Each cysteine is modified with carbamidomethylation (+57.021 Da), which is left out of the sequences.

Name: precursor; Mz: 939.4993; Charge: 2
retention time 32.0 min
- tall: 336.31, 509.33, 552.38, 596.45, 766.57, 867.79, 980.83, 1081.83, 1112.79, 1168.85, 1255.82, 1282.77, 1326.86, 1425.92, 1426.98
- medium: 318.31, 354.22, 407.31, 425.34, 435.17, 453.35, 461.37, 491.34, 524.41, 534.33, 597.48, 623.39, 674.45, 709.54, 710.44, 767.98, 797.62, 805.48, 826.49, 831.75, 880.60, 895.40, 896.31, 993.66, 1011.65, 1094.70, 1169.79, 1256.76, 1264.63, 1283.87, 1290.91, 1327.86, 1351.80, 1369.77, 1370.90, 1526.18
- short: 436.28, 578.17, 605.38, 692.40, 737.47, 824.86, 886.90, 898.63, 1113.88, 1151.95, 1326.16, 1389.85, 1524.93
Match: ESHVVASSTLTGISPTSAK[+6.0201]
Estimated probability: 99%
Molecular formula: C73[13C]6H134N22O30
Theoretical neutral mass: 1876.9837 Da
Intensity explained: 80%
Bonds covered: 13 of 18
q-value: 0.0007
Protein: Probable serine/threonine-protein kinase RTK1 (RTK1, Q12100)
Neutral mass: 1876.984 Da
Peak labels: 336.31: b3-H2O; 354.22: b3; 425.34: a4; 453.35: b4; 509.33: y5; 524.41: a5; 534.33: b5-H2O; 552.38: b5; 596.45: y6; 597.48: y6 iso1; 605.38: b6-H2O; 623.39: b6; 692.40: b7-H2O; 709.54: y7; 710.44: b7; 766.57: y8; 797.62: b8; 831.75: y17++; 867.79: y9; 880.60: b9-H2O; 898.63: b9; 980.83: y10; 993.66: b10-H2O; 1011.65: b10; 1081.83: y11; 1094.70: b11-H2O; 1112.79: b11; 1113.88: b11 iso1; 1168.85: y12; 1255.82: y13; 1256.76: y13 iso1; 1282.77: b13; 1283.87: b13 iso1; 1326.86: y14; 1327.86: y14 iso1; 1351.80: b14-H2O; 1369.77: b14; 1370.90: b14 iso1; 1425.92: y15; 1426.98: y15 iso1; 1524.93: y16

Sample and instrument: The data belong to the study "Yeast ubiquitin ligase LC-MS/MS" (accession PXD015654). The analysed material came from Saccharomyces cerevisiae. Sample details: material: cells; medium: synthetic complete medium (SILAC light/heavy); time: early logarithmic phase. Digestion was done with trypsin. Which instrument and fragmentation? LTQ Orbitrap Velos and CID. Fragments were measured at unit resolution, so match them within 0.5 m/z.